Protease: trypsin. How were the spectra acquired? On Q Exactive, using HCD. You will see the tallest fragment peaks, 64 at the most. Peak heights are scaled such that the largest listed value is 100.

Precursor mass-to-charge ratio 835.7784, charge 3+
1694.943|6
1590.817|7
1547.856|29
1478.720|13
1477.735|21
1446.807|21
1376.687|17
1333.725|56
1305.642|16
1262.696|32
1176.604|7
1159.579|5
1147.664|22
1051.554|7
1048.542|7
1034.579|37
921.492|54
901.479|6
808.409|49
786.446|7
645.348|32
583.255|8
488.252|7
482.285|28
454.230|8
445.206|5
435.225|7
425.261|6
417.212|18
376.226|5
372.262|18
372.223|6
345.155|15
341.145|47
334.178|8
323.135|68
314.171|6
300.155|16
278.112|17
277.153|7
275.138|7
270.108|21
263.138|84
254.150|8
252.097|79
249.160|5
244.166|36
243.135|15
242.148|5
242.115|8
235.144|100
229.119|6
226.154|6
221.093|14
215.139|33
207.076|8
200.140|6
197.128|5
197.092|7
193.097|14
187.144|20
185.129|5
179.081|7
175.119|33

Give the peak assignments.
m/z 175.119: y1
m/z 425.261: y3
m/z 482.285: y4
m/z 645.348: y5
m/z 808.409: y6
m/z 921.492: y7
m/z 1034.579: y8
m/z 1147.664: y9
m/z 1262.696: y10
m/z 1333.725: y11
m/z 1446.807: y12
m/z 1547.856: y13
m/z 1694.943: y14
m/z 263.138: b2
m/z 376.226: b3
m/z 235.144: a2
m/z 185.129: internal LA
m/z 187.144: internal LT-CO
m/z 193.097: internal GY-CO
m/z 197.128: internal LT-H2O
m/z 215.139: internal LT
m/z 221.093: internal GY
m/z 229.119: internal DI
m/z 249.160: internal YL-CO
m/z 277.153: internal YL
m/z 278.112: internal YN
m/z 300.155: internal LAD
m/z 334.178: internal YGL
m/z 435.225: internal YLTG

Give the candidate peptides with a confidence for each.
VYLTGYNFTLADILLYYGLHR (near certain, 99%)

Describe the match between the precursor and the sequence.
theoretical_mz=835.7774; error=+1.2 ppm.

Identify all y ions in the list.
y1, y3, y4, y5, y6, y7, y8, y9, y10, y11, y12, y13 and y14.

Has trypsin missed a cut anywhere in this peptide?
Zero.